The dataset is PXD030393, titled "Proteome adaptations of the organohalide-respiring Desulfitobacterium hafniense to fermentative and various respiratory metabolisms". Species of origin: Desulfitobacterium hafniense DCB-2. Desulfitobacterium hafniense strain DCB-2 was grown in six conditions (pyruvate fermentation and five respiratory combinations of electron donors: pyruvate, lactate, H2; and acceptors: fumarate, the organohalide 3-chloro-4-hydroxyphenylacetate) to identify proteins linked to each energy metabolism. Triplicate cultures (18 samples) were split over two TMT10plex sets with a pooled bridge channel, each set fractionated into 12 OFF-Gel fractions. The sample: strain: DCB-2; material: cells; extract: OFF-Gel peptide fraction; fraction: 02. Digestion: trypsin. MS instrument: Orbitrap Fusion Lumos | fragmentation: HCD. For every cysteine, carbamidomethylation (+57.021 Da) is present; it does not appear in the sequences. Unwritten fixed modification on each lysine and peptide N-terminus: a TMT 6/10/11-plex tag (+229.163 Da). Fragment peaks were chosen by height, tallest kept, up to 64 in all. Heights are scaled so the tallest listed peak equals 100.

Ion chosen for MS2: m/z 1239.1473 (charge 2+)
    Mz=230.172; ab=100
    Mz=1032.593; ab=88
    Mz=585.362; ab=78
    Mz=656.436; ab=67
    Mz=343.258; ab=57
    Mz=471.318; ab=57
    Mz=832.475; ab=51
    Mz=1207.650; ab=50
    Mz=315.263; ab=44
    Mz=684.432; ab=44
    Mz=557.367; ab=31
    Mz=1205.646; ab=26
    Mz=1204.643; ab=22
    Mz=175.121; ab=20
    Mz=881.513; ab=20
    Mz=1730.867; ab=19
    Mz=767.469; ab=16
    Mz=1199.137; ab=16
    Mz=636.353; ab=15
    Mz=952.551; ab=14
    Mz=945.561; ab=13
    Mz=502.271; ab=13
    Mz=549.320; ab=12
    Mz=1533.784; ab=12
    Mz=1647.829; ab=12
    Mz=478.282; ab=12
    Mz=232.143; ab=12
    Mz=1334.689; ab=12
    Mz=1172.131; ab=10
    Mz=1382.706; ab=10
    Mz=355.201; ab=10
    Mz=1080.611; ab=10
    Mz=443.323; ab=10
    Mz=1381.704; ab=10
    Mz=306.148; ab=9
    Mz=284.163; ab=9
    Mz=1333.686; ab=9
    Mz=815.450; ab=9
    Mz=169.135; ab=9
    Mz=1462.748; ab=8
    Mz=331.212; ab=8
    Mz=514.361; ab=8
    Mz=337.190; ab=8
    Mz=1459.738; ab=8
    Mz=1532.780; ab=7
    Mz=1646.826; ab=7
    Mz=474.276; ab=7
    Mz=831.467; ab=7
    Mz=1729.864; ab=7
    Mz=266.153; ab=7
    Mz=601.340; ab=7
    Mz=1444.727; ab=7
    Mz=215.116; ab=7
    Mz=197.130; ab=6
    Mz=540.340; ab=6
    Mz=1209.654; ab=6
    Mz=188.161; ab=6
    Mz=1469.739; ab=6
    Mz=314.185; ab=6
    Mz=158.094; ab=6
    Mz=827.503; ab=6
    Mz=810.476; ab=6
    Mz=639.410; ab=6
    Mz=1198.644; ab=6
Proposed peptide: IQNVM[Oxidation]NAQEGDSLPVSAFVGR
Assignment confidence: confident
Chemical formula: C103[13C]4H174N29[15N]O35S
Matched intensity: 85%
Bonds covered: 17 of 20
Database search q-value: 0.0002
Source protein: Pyruvate:ferredoxin oxidoreductase (Dhaf_0054, B8FY18)
Location: 642-662
Observed mass: 2476.280 Da
Order not shown by the fragments: A7-Q8, G10-D11, P14-V15
Peak assignments: 175.121 = y(1), 232.143 = y(2), 331.212 = y(3), 478.282 = y(4), 549.320 = y(5), 636.353 = y(6), 832.475 = y(8), 945.561 = y(9), 1032.593 = y(10), 1204.643 = y(12), 1333.686 = y(13), 1532.780 = y(15), 1646.826 = y(16), 343.258 = b(1), 471.318 = b(2), 585.362 = b(3), 684.432 = b(4), 831.467 = b(5), 158.094 = y(1)-NH3, 215.116 = y(2)-NH3, 314.185 = y(3)-NH3, 815.450 = y(8)-NH3, 1444.727 = y(14)-NH3, 1729.864 = y(17)-CH4SO, 767.469 = b(5)-CH4SO, 881.513 = b(6)-CH4SO, 952.551 = b(7)-CH4SO, 1080.611 = b(8)-CH4SO, 1209.654 = b(9)-CH4SO, 1381.704 = b(11)-CH4SO, 315.263 = a(1), 443.323 = a(2), 557.367 = a(3), 656.436 = a(4), 169.135 = int. PV-CO, 197.130 = int. PV, 266.153 = int. PVS-H2O, 284.163 = int. PVS, 306.148 = int. SAF, 355.201 = int. PVSA, 502.271 = int. PVSAF, 601.340 = int. PVSAFV, 230.172 = cleaved tag, 1205.646 = y(12) 13C, 1334.689 = y(13) 13C, 1382.706 = b(11)-CH4SO 13C, 1533.784 = y(15) 13C, 1647.829 = y(16) 13C